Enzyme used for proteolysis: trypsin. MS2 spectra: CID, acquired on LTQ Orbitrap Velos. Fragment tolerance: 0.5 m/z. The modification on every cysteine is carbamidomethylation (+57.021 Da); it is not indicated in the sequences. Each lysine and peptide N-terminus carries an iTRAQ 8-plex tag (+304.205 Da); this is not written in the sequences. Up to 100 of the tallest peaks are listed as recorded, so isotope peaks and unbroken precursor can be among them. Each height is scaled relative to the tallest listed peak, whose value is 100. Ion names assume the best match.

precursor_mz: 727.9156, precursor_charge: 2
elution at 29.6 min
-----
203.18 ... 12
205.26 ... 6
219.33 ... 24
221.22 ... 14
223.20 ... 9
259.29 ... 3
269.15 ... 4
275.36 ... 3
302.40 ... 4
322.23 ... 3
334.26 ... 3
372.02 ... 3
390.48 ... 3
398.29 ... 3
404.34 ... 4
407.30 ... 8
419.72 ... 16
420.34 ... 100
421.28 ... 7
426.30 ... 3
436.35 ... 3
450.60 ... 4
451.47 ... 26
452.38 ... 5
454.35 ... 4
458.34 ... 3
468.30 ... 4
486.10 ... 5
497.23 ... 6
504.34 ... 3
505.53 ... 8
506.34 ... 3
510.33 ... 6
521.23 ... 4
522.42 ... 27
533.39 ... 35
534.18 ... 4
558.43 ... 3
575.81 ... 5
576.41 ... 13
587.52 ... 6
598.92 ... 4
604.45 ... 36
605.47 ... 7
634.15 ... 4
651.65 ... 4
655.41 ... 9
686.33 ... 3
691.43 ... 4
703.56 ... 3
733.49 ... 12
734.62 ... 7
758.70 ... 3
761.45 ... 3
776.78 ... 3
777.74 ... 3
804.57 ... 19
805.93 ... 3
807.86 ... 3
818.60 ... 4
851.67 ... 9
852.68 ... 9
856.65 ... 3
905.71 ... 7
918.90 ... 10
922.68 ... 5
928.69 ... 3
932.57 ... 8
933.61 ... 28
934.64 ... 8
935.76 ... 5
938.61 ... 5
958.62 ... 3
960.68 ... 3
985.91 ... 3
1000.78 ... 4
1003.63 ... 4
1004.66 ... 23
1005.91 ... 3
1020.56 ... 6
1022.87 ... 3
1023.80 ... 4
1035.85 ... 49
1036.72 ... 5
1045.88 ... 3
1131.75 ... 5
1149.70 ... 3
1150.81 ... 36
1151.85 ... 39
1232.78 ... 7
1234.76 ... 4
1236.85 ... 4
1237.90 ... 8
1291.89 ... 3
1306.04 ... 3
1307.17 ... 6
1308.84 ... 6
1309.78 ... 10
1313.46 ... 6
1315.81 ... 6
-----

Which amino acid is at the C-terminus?
It is lysine (K).

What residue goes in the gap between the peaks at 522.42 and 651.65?
The separation is 129.23, consistent with glutamate (E) at residue mass 129.04.

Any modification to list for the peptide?
None.

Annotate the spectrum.
451.47 = y1 | 522.42 = y2 | 651.65 = y3 | 851.67 = y5 | 922.68 = y6 | 1035.85 = y7 | 420.34 = b1 | 533.39 = b2 | 604.45 = b3 | 733.49 = b4 | 804.57 = b5 | 933.61 = b6 | 1004.66 = b7 | 576.41 = a3 | 505.53 = a2 or y2-NH3 | 421.28 = b1+i | 452.38 = y1+i | 605.47 = b3+i | 734.62 = b4+i | 934.64 = b6+i | 1036.72 = y7+i

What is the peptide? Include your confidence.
{"DLAEAEAK": "almost certain"}

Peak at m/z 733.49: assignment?
m/z 733.49 is b4: the first 4 residues (DLAE), charge 1+.

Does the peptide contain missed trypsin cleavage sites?
No site was missed.

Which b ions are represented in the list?
b1, b2, b3, b4, b5, b6 and b7.